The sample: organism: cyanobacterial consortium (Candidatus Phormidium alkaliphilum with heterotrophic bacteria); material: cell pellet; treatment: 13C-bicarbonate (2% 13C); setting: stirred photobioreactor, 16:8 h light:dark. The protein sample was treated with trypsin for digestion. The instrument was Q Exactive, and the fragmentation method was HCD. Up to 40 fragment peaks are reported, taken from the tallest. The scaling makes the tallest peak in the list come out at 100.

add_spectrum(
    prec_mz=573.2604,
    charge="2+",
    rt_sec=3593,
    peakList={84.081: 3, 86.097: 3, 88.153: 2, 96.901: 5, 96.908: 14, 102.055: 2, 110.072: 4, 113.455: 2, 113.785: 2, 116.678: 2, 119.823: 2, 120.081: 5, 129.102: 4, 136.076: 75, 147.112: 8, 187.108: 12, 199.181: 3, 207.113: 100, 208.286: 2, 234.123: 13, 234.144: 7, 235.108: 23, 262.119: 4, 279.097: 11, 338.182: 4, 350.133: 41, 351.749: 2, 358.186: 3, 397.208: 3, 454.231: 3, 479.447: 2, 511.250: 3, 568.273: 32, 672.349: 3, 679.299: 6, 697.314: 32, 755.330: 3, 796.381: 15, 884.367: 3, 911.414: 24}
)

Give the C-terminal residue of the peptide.
It is lysine (K).

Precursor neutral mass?
The m/z less the proton mass (1.00728), all multiplied by 2, is 1144.506 Da.

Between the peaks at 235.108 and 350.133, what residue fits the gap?
With a residue mass of 115.027, aspartate (D) matches the gap of 115.025.

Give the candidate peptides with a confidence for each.
AYDVEGGGYSK (almost certain)

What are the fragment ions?
- 84.081: imm(K-NH3)
- 102.055: imm(E)
- 129.102: y(1)-H2O
- 136.076: imm(Y)
- 147.112: y(1)
- 207.113: a(2)
- 234.144: y(2)
- 235.108: b(2)
- 279.097: internal YD
- 350.133: b(3)
- 397.208: y(3)
- 454.231: y(4)
- 511.250: y(5)
- 568.273: y(6)
- 679.299: y(7)-H2O
- 697.314: y(7)
- 796.381: y(8)
- 911.414: y(9)